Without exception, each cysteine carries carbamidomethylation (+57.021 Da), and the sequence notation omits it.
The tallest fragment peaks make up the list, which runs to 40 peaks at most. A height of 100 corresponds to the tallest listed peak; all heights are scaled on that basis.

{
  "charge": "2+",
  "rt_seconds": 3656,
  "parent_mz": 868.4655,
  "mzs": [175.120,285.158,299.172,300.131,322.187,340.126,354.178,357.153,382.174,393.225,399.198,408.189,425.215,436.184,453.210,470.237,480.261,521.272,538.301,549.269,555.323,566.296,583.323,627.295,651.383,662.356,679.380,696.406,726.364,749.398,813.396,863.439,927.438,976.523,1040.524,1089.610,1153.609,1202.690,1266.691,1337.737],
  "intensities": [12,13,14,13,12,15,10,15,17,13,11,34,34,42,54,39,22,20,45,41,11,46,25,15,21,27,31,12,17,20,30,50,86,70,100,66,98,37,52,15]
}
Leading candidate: LGNNALLLNSVM[+15.9949]SAFR
Estimated probability: 99%
PTMs: oxidation on M12
Protein's organism: Homo sapiens
Precursor neutral mass: 1734.916 Da
Fragment ions: 175.120: y1 +R; 322.187: y2 +F; 393.225: y3 +A; 480.261: y4 +S; 627.295: y5 +M[+15.9949]; 726.364: y6 +V; 813.396: y7 +S; 927.438: y8 +N; 1040.524: y9 +L; 1153.609: y10 +L; 1266.691: y11 +L; 1337.737: y12 +A; 285.158: b3 +LGN; 399.198: b4 +N; 470.237: b5 +A; 583.323: b6 +L; 696.406: b7 +L; 749.398: y7-64; 863.439: y8-64; 976.523: y9-64; 1089.610: y10-64; 1202.690: y11-64; 382.174: b4-17; 453.210: b5-17; 566.296: b6-17; 679.380: b7-17; 299.172: int. NAL; 300.131: int. NNA; 357.153: int. GNNA

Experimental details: The sample under study is from Homo sapiens. Cleavage enzyme: trypsin. Ion dissociation was performed by HCD.